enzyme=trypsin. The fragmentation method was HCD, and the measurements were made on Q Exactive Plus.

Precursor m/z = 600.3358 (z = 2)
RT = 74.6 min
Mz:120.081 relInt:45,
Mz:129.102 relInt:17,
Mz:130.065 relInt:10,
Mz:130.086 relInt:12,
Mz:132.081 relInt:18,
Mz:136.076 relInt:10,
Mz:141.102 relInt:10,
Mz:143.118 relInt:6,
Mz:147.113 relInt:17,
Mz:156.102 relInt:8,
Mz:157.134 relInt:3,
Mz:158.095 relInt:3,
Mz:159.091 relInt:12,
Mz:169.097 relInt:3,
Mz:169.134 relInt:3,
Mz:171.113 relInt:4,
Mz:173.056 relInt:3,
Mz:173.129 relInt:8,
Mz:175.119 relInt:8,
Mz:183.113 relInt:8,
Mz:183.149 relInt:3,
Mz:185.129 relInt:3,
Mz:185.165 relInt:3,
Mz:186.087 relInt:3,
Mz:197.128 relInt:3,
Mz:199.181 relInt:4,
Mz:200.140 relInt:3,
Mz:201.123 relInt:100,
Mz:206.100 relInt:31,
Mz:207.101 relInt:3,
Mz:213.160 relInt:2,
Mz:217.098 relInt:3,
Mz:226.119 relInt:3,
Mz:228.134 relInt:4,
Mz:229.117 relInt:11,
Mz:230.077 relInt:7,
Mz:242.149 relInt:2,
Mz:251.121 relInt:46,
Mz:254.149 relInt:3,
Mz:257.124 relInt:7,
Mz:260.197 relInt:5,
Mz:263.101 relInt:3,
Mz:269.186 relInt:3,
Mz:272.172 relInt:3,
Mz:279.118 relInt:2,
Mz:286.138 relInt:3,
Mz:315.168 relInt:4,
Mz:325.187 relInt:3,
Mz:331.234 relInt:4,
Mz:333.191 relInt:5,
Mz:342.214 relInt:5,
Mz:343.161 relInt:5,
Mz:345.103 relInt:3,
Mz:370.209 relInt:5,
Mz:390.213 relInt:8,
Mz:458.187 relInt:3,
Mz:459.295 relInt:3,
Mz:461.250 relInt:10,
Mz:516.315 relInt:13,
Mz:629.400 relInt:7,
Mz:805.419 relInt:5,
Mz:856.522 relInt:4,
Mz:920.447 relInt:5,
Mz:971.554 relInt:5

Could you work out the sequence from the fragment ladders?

The precursor is at m/z 600.3358, its charge is 2+, and its neutral mass is 1198.657 Da.

Reading from the C-terminal end, the y series starts at water plus a proton (19.018):
y1 147.113: +128.095 = K
y2 260.197: +113.084 = L/I
y3 331.234: +71.037 = A
y? 459.295: +128.061 = a gap that could be Q, or A + G
y? 516.315: +57.020 = G
y? 629.400: +113.085 = L/I
y? 856.522: +227.122 = a gap that could be A + R, or L/I + N, or Q + V
y? 971.554: +115.032 = D
End of the y ladder to MH+: 228.11 = a gap that could be D + L/I, or E + V, or M + P

b series, reading in from the N-terminus, initial value a proton (1.007):
b2 229.117: +228.110 = a gap that could be D + L/I, or E + V, or M + P
b? 458.187: +229.070 = a gap that could be D + N

Given the precursor mass, the b ion at 458.187 and the y ion at 856.522 break bonds that are 114.04 apart: perhaps N, or G + G
Given the precursor mass, the b ion at 458.187 and the y ion at 629.400 break bonds that are 113.08 apart: L/I

So far the sequence reads {228.110}D{114.04}LLG{128.061}ALK, with masses in place of the unread parts. Read L as L or I.

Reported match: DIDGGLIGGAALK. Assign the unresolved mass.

DI accounts for the 228.110 gap (calc. 228.111).
GG accounts for the 114.04 gap (calc. 114.043).
GA accounts for the 128.061 gap (calc. 128.059).
Whole peptide: calculated 1198.656 Da, measured 1198.657.

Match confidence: confident, 99%
Peak assignments: 129.10 y1-H2O+, 130.09 y1-NH3+, 147.11 y1+, 186.09 int. GGA, 201.12 a2+, 228.13 int. GGL, 229.12 b2+, 230.08 int. DGG, 257.12 int. GGAA, 260.20 y2+, 286.14 int. IDG, 331.23 y3+, 343.16 int. IDGG, 458.19 b5+, 459.30 y5+, 516.32 y6+, 629.40 y7+, 856.52 y10+, 971.55 y11+